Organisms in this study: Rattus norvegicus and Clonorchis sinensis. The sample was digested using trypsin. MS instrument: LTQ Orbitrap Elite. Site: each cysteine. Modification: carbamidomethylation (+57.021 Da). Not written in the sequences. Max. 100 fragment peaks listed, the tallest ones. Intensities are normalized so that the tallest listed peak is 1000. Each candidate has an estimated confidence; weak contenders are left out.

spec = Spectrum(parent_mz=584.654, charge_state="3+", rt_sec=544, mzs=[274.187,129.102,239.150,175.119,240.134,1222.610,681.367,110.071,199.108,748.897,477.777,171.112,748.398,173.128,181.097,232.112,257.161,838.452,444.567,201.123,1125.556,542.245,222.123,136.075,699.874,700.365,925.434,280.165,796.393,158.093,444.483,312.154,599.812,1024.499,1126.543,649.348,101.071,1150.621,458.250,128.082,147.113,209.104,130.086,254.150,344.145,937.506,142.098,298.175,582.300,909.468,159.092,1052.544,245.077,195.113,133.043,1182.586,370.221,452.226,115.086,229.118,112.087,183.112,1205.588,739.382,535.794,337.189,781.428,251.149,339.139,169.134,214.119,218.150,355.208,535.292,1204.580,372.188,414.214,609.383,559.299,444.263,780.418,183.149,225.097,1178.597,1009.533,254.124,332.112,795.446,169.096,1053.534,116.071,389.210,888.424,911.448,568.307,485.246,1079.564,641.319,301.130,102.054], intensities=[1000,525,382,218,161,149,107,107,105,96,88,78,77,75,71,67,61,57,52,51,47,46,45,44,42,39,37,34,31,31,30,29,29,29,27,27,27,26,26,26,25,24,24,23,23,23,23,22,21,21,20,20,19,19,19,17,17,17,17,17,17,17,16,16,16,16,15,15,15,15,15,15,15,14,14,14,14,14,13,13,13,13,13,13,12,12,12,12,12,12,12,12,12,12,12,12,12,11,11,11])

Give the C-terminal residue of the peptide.
It is arginine (R).

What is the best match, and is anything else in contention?
QKPTVEDVGGRPVDVR
Match confidence: firm

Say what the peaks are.
101.071 [a1] | 102.054 [Imm-E] | 112.087 [Imm-R-NH3] | 158.093 [y1-NH3] | 169.096 [b3-NH3++] | 171.112 [internal PT-CO] | 173.128 [internal TV-CO] | 175.119 [y1] | 181.097 [internal PT-H2O] | 183.112 [internal TV-H2O] | 195.113 [y3++] | 199.108 [internal PT] | 201.123 [internal TV] | 214.119 [internal VGG] | 229.118 [internal VE] | 239.150 [b2-H2O] | 240.134 [b2-NH3] | 245.077 [internal ED] | 257.161 [b2] | 274.187 [y2] | 280.165 [internal PTV-H2O] | 298.175 [internal PTV] | 312.154 [internal PVD] | 337.189 [b3-NH3] | 344.145 [internal VED] | 370.221 [internal VGGR] | 372.188 [y3-NH3] | 389.210 [y3] | 477.777 [y9++] | 535.292 [y10++] | 535.794 [y10++ M+1] | 542.245 [internal PTVED] | 568.307 [y5-NH3] | 599.812 [y11++] | 649.348 [y12++] | 699.874 [y13++] | 748.398 [y14++] | 748.897 [y14++ M+1] | 780.418 [b15-H2O++] | 781.428 [y7-NH3] | 838.452 [y8-NH3] | 1052.544 [y10-NH3]

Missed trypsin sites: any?
None.

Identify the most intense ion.
m/z 274.187 is due to y2, that is, the last 2 residues (VR), charge 1+.